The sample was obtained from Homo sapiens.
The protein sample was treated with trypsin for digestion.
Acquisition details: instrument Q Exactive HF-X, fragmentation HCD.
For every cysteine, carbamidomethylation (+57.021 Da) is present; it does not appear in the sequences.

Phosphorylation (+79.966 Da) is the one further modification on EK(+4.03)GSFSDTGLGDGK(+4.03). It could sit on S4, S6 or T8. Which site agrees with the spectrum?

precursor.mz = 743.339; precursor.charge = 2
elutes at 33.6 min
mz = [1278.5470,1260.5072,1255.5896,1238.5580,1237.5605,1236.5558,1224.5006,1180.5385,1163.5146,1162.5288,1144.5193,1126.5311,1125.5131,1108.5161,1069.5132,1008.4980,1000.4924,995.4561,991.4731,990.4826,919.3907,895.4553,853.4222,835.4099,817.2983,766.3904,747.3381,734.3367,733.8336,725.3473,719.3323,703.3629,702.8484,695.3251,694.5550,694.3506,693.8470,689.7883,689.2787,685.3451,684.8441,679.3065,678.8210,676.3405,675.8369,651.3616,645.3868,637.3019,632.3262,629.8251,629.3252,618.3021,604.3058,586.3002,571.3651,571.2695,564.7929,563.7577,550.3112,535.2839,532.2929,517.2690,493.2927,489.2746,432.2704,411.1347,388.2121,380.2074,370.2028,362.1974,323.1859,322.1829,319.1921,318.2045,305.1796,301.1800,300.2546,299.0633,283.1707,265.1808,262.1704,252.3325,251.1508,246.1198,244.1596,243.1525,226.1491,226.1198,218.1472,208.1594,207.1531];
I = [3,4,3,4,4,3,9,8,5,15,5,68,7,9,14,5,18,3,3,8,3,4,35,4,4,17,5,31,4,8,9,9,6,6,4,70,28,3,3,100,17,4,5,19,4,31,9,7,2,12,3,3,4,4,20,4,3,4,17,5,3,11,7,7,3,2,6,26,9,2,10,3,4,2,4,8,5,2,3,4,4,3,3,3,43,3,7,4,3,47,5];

The modification is assigned to S4: EK(+4.03)GS(+79.97)FSDTGLGDGK(+4.03). Fits S4, not S6: y9 at 853.4222 and y10 at 1000.4924. Modification at S4 explains y7 at 651.3616, y9 at 853.4222 and y10 at 1000.4924; modification at T8 does not.

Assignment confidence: very high
Fragment annotation: 208.1594 (y2); 323.1859 (y3); 380.2074 (y4); 493.2927 (y5); 550.3112 (y6); 651.3616 (y7); 766.3904 (y8); 853.4222 (y9); 1000.4924 (y10); 1224.5006 (y12); 678.8210 (y13^2+); 262.1704 (b2); 319.1921 (b3); 305.1796 (y3-H2O); 362.1974 (y4-H2O); 835.4099 (y9-H2O); 1069.5132 (y11-H3PO4); 1126.5311 (y12-H3PO4); 629.8251 (y13-H3PO4^2+); 244.1596 (b2-H2O); 301.1800 (b3-H2O); 388.2121 (b4-H3PO4); 535.2839 (b5-H3PO4); 817.2983 (b7-H2O); 1008.4980 (b10-H3PO4); 1180.5385 (b12-H3PO4); 1260.5072 (b12-H2O); 1237.5605 (b13-H3PO4); 694.3506 (precursor-H3PO4^2+); 734.3367 (precursor-H2O^2+); 1238.5580 (b13-H3PO4 isotope)